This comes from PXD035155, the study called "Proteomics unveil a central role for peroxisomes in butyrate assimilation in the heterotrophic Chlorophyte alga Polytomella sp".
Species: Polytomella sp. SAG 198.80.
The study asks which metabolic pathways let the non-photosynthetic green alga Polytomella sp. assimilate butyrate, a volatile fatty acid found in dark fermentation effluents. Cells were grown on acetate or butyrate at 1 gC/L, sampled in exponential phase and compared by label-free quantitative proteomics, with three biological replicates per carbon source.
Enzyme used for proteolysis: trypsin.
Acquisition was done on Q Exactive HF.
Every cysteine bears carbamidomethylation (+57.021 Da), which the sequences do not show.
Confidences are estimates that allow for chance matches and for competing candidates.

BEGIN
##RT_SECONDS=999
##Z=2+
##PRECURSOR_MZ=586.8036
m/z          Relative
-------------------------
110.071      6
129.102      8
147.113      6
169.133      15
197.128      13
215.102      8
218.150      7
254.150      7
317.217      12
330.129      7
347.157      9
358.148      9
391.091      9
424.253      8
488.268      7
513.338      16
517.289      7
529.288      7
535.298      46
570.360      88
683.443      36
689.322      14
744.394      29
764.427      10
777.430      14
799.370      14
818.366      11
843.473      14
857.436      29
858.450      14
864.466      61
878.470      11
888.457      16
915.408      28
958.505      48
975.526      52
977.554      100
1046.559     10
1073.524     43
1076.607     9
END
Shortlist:
#1 VDDCIGPVVAK | 99%
Molecular formula: C50H85N13O17S
Precursor mass error: +1.7 ppm
Cleavages seen: 9 of 10
Source protein: Phosphoglycerate kinase (A6XGS2)
Precursor neutral mass: 1171.593 Da
Annotated peaks: y1-H2O at 129.102; y1 at 147.113; b2 at 215.102; y2 at 218.150; GPV internal at 254.150; y3 at 317.217; b3 at 330.129; DDC internal at 391.091; y5 at 513.338; y6 at 570.360; y7 at 683.443; y8 at 843.473; y9 at 958.505; y10 at 1073.524